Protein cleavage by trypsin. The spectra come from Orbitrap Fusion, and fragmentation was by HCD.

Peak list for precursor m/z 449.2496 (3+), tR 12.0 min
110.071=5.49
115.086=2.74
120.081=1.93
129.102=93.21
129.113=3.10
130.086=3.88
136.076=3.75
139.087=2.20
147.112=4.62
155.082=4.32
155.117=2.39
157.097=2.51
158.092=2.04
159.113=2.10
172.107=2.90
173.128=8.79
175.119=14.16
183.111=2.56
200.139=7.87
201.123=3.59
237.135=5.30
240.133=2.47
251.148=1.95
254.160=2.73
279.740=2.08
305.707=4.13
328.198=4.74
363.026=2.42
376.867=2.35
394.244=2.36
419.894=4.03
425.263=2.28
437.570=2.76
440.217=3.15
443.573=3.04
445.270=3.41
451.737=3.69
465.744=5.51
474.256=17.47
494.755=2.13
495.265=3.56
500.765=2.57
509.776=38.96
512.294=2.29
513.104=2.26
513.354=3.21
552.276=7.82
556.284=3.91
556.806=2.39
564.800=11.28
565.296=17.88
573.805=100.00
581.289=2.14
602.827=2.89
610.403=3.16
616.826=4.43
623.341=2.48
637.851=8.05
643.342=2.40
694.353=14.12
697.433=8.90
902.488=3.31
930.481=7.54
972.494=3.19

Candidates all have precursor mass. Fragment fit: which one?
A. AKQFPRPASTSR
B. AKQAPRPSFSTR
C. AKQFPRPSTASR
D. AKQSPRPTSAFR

B

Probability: 99%
Identified fragments: {"y10++": 573.805, "y9++": 509.776, "y10-NH3++": 565.296, "y8++": 474.256, "y1": 175.119, "y6": 694.353, "y10-H2O++": 564.800, "y11++": 637.851, "b2": 200.139, "y8-NH3": 930.481, "y8-NH3++": 465.744, "b3": 328.198, "immonium R": 129.113, "precursor-NH3+++": 443.573, "int PR": 254.160, "y9-H2O++": 500.765, "b2-NH3": 183.111, "b5-NH3++": 240.133, "y1-NH3": 158.092, "immonium F": 120.081}